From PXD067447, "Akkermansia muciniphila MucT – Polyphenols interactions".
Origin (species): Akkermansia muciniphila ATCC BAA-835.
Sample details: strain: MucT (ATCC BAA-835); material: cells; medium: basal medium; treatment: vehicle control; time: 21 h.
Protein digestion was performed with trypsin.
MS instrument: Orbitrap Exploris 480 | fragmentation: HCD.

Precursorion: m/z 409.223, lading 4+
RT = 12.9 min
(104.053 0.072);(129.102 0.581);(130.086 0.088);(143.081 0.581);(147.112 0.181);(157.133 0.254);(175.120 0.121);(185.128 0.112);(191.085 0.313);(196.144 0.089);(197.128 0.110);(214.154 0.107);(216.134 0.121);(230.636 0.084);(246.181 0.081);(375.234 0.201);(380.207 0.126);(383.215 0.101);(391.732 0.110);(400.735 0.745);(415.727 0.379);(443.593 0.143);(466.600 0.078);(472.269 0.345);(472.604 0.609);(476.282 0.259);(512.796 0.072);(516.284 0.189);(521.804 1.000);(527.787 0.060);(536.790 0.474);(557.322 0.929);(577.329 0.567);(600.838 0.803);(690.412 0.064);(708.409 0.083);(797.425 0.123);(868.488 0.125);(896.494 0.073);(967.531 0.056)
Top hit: SMSKKELAALDRER (99%)
Theoretical neutral mass: 1632.8617 Da | Backbone bonds with an ion: 10 of 13 | Protein: Small ribosomal subunit protein uS2 (rpsB, B2UPX6) | Organism: Akkermansia muciniphila
Assigned peaks:
(104.053 0.072) "imm(M)";(129.102 0.581) "n/a";(130.086 0.088) "n/a";(143.081 0.581) "n/a";(147.112 0.181) "n/a";(157.133 0.254) "n/a";(175.120 0.121) "y1";(185.128 0.112) "n/a";(191.085 0.313) "a2";(196.144 0.089) "n/a";(197.128 0.110) "n/a";(214.154 0.107) "n/a";(216.134 0.121) "n/a";(230.636 0.084) "y3^2";(246.181 0.081) "n/a";(375.234 0.201) "n/a";(380.207 0.126) "y6^2";(383.215 0.101) "n/a";(391.732 0.110) "n/a";(400.735 0.745) "n/a";(415.727 0.379) "y7^2";(443.593 0.143) "y11^3";(466.600 0.078) "n/a";(472.269 0.345) "y8^2";(472.604 0.609) "y12^3";(476.282 0.259) "n/a";(512.796 0.072) "n/a";(516.284 0.189) "y13^3";(521.804 1.000) "n/a";(527.787 0.060) "y9-H2O^2";(536.790 0.474) "y9^2";(557.322 0.929) "n/a";(577.329 0.567) "n/a";(600.838 0.803) "y10^2";(690.412 0.064) "n/a";(708.409 0.083) "y12^2";(797.425 0.123) "n/a";(868.488 0.125) "n/a";(896.494 0.073) "n/a";(967.531 0.056) "n/a"
Probably mixed in: QLTTSIR/2 at m/z 409.74, with y3 375.234, y4 476.282, y5 577.329, y6 690.412